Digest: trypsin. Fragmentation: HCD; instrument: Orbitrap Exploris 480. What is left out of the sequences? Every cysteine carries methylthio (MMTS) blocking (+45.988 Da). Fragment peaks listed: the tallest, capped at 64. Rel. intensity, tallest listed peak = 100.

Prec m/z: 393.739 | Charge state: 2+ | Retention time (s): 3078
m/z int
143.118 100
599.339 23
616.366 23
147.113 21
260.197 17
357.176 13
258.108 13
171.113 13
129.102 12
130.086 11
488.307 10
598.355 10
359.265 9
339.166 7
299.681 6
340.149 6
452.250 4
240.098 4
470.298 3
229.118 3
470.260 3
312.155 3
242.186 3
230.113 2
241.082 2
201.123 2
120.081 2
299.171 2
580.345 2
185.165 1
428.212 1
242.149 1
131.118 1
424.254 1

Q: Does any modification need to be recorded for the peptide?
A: No reportable modification.

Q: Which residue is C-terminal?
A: Residue: lysine (K).

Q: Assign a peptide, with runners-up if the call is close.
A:
1. GLQEVLK (0.99)

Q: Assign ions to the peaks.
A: 129.102 -> y1-H2O, 130.086 -> y1-NH3, 143.118 -> a2, 147.113 -> y1, 171.113 -> b2, 201.123 -> int(EV-CO), 229.118 -> int(EV), 230.113 -> int(QE-CO), 240.098 -> int(QE-H2O), 242.149 -> int(LQ), 242.186 -> y2-H2O, 258.108 -> int(QE), 260.197 -> y2, 299.171 -> b3, 299.681 -> y5-H2O²⁺, 339.166 -> int(QEV-H2O), 357.176 -> int(QEV), 359.265 -> y3, 428.212 -> b4, 470.260 -> int(LQEV), 470.298 -> y4-H2O, 488.307 -> y4, 598.355 -> y5-H2O, 599.339 -> y5-NH3, 616.366 -> y5

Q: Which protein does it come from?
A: T-complex protein 1 subunit zeta (AXG93_777s1070, A0A176VNV5), residues 96 to 102.